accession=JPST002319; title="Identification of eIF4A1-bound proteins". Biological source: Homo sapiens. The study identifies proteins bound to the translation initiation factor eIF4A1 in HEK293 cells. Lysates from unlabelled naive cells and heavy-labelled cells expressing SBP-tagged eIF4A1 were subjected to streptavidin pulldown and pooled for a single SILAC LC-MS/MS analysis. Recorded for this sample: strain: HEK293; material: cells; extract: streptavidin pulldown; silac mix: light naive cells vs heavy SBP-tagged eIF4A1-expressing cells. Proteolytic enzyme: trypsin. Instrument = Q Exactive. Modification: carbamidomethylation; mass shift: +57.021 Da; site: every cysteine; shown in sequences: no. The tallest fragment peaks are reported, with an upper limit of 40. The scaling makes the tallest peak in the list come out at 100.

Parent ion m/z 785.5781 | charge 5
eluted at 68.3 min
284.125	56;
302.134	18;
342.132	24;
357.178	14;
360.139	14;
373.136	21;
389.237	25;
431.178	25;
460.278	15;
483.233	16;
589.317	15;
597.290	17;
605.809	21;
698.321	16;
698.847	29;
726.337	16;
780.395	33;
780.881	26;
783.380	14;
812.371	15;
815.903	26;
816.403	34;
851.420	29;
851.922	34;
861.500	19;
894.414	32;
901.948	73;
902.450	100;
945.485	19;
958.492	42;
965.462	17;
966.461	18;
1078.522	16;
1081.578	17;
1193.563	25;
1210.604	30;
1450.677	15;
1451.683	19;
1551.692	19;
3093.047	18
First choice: ATEEPEDVR[+10.0083]SEAALDQEQITAAYSVEHNQLEAHPK[+8.0142]
Reliability: 90%
Other possibilities: nothing close
Mods: a heavy SILAC label on R9 and a heavy SILAC label on K35 | Calculated monoisotopic mass: 3922.8576 Da | Precursor mass error: -0.9 ppm | Intensity explained: 76% | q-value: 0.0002 | Protein match: Protein PRRC2C (PRRC2C, Q9Y520) | Residues: 825-859 | Taxon: Homo sapiens | Neutral mass: 3922.854 Da | Residues whose order the peaks leave open: A1-E3, P5-A13, L14-D15, Q16-Q18, S24-V25, H27-L30, H33-K35
Peak labels: 284.125 b3-18 | 302.134 b3 | 342.132 internal PED | 357.178 internal LDQ | 360.139 internal TEE | 373.136 internal DQE | 389.237 y3 | 431.178 b4 | 460.278 y4 | 589.317 y5 | 597.290 y10-17^2+ | 605.809 y10^2+ | 698.321 b13^2+ | 698.847 y12^2+ | 780.395 y13^2+ | 812.371 b15^2+ | 815.903 y14^2+ | 816.403 y14^2+ 13C | 851.420 y15^2+ | 851.922 y15^2+ 13C | 901.948 y16^2+ | 902.450 y16^2+ 13C | 958.492 y17^2+ | 1078.522 y19-17^2+ | 1081.578 y9 | 1193.563 y10-17 | 1210.604 y10